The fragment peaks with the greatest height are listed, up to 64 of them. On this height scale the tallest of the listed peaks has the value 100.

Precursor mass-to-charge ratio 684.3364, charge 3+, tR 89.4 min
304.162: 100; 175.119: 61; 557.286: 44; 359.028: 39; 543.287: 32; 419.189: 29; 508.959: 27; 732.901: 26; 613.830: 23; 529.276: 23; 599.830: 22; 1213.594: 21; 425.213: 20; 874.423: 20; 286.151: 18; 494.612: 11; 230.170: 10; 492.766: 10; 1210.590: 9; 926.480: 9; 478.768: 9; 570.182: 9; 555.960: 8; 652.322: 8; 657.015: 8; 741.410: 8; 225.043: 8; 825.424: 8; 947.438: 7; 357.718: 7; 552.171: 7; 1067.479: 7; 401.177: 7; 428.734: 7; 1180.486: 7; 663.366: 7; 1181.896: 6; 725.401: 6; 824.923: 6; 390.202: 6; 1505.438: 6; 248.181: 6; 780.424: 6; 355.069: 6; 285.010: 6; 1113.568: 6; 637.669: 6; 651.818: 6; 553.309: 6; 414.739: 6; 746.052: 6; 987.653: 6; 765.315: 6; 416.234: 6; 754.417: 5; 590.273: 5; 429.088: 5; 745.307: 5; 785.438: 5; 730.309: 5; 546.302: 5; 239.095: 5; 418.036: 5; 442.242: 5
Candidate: (+229.16)-C(+57.02)RPVNQEIVRC(+47.98)DER (confidence 90%)
Modified residues: a TMT 6/10/11-plex tag on the N-terminus, carbamidomethylation on C1 and trioxidation on C11
Monoisotopic mass: 2049.9887 Da
Precursor error: -0.6 ppm
Share of listed intensity explained: 53%
Backbone bonds with an ion: 11 of 13
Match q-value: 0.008
Protein match: Basement membrane-specific heparan sulfate proteoglycan core protein (HSPG2, P98160)
Observed mass: 2049.987 Da
Order not fixed by the main ion series: P3-N5
Peak assignments:
- y2, 304.16
- y1, 175.12
- b7 2+, 557.29
- y3, 419.19
- b10-NH3 2+, 732.90
- b8 2+, 613.83
- b2-NH3, 529.28
- b12 2+, 874.42
- y2-H2O, 286.15
- tag ion, 230.17
- b6 2+, 492.77
- y4, 570.18
- b10 2+, 741.41
- y4-H2O, 552.17
- y8, 1067.48
- y3-H2O, 401.18
- b5 2+, 428.73
- b9 2+, 663.37
- b4-NH3, 725.40
- b1, 390.20
- b7, 1113.57
- b2, 546.30

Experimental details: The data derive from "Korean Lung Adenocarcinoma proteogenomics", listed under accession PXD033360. The biological material was derived from Homo sapiens. Sample details: material: lung tissue; clinical group: never-smoker lung adenocarcinoma without EGFR or ALK alteration; extract: tryptic peptides, high-pH reversed-phase fraction, global proteome; fraction: 14. The proteins underwent trypsin digestion. The instrument in this experiment was Q Exactive; ions were fragmented by HCD.